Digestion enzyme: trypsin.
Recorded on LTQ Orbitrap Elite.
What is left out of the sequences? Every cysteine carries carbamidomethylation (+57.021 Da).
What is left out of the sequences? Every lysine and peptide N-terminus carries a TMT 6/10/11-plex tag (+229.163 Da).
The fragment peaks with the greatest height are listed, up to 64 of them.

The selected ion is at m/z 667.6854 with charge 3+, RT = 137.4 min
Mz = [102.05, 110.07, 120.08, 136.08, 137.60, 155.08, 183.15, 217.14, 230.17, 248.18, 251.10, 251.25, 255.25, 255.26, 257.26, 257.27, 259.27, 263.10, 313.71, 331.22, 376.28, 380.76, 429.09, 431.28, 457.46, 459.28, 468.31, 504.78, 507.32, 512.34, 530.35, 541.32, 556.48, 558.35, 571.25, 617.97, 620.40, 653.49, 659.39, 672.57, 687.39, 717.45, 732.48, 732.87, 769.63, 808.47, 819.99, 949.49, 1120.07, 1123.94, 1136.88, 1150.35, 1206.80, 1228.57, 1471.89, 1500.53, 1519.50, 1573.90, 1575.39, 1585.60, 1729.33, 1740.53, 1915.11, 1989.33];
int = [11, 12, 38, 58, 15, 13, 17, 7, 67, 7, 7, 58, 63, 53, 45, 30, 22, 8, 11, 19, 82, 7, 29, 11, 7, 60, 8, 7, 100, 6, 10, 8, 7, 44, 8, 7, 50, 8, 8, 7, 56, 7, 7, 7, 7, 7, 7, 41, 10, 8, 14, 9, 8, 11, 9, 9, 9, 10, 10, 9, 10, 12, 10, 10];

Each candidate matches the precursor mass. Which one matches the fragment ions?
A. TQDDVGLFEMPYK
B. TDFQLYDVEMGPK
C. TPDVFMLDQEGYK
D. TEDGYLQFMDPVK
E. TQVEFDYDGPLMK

E, that is, TQVEFDYDGPLMK.

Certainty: confident, 99%
What each peak is: [(102.05, "imm. E"), (120.08, "imm. F"), (136.08, "imm. Y"), (155.08, "GP internal"), (230.17, "intact tag"), (263.10, "FD internal"), (331.22, "b1"), (376.28, "y1"), (431.28, "a2"), (459.28, "b2"), (507.32, "y2"), (530.35, "a3"), (541.32, "b3-NH3"), (558.35, "b3"), (620.40, "y3"), (659.39, "a4"), (687.39, "b4"), (717.45, "y4"), (949.49, "b6")]